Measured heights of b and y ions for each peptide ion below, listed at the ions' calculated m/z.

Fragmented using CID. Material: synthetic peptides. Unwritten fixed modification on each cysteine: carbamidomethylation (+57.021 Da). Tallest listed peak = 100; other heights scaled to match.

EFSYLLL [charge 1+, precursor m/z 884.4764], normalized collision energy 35
364.150(3) b3+
521.333(2) y4+
527.214(3) b4+
608.365(3) y5+
640.298(33) b5+
753.382(100) b6+
755.434(2) y6+

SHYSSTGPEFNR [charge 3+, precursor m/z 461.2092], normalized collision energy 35
225.098(2) b2+
289.162(5) y2+
331.666(100) y5++
360.177(65) y6++
409.177(5) b8++
410.701(5) y7++
436.230(24) y3+
454.217(2) y8++
473.699(16) b9++
475.194(3) b4+
547.233(6) b10++
562.226(2) b5+
565.273(7) y4+
579.265(3) y10++
604.254(5) b11++
647.794(1) y11++
662.326(18) y5+
663.273(23) b6+
719.347(5) y6+
720.295(34) b7+

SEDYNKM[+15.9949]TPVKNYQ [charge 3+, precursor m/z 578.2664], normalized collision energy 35
217.082(23) b2+
310.140(6) y2+
332.109(14) b3+
369.159(3) b6++
374.703(45) y6++
424.183(2) y3+
425.227(11) y7++
442.676(9) b7++
493.200(49) b8++
495.172(9) b4+
498.745(12) y8++
541.727(5) b9++
552.278(28) y4+
562.792(9) y9++
591.261(3) b10++
609.215(8) b5+
619.814(12) y10++
651.346(12) y5+
655.308(5) b11++
701.345(22) y11++
712.330(20) b12++
737.310(15) b6+
748.399(89) y6+
758.859(100) y12++
793.861(100) b13++
823.380(5) y13++
849.446(8) y7+
884.345(6) b7+
985.393(22) b8+
996.482(2) y8+

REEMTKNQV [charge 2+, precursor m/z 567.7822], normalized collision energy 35
246.145(9) y2+
286.151(8) b2+
360.188(15) y3+
360.689(2) y6++
388.192(4) b6++
415.194(22) b3+
445.213(19) b7++
488.283(14) y4+
489.732(3) y8++
509.243(56) b8++
546.234(50) b4+
589.330(8) y5+
647.282(50) b5+
720.371(13) y6+
775.377(100) b6+
849.413(4) y7+
889.420(32) b7+
978.456(1) y8+

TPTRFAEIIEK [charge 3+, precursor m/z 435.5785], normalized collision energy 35
147.113(2) y1+
199.108(5) b2+
228.632(1) b4++
251.665(2) y4++
276.155(2) y2+
302.166(3) b5++
337.685(6) b6++
351.705(2) y6++
389.239(7) y3+
402.206(100) b7++
458.748(4) b8++
502.324(7) y4+
503.290(4) y8++
515.290(2) b9++
553.814(33) y9++
602.340(27) y10++
603.325(26) b5+
631.366(7) y5+
702.403(1) y6+
803.405(2) b7+

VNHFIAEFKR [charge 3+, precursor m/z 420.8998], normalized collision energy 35
175.119(7) y1+
214.119(13) b2+
225.645(67) y3++
303.214(13) y2+
325.685(13) y5++
351.178(13) b3+
382.227(27) y6++
450.282(20) y3+
455.761(33) y7++
498.246(13) b4+
524.290(100) y8++
579.325(20) y4+
581.312(27) y9++
650.362(20) y5+
763.446(7) y6+

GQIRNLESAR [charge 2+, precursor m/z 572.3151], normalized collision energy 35
175.119(29) y1+
333.188(71) y3+
455.272(29) b4+
462.231(14) y4+
485.259(43) b9++
689.358(43) y6+
811.442(100) b7+
969.511(43) b9+